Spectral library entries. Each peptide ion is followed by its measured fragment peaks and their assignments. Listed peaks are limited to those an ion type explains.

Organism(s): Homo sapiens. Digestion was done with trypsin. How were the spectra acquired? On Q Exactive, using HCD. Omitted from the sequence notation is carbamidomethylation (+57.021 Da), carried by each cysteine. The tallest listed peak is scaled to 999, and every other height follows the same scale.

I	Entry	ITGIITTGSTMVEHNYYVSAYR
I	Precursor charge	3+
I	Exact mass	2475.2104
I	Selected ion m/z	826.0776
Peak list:
> 175.118 -> I=683 [y1]
> 187.143 -> I=635 [a2]
> 197.129 -> I=425 [b2-H2O]
> 215.138 -> I=929 [b2]
> 244.164 -> I=885 [a3]
> 254.150 -> I=792 [b3-H2O]
> 272.160 -> I=999 [b3]
> 357.249 -> I=745 [a4]
> 385.242 -> I=555 [b4]
> 496.250 -> I=195 [y4]
> 939.432 -> I=251 [y16²⁺]
> 989.948 -> I=199 [y17²⁺]
> 1035.488 -> I=660 [y8]
> 1046.491 -> I=205 [y18²⁺]
> 1172.552 -> I=760 [y9]
> 1301.582 -> I=836 [y10]
> 1400.668 -> I=220 [y11]
> 1401.667 -> I=256 [y11 13C]
Posterior probability: 0.99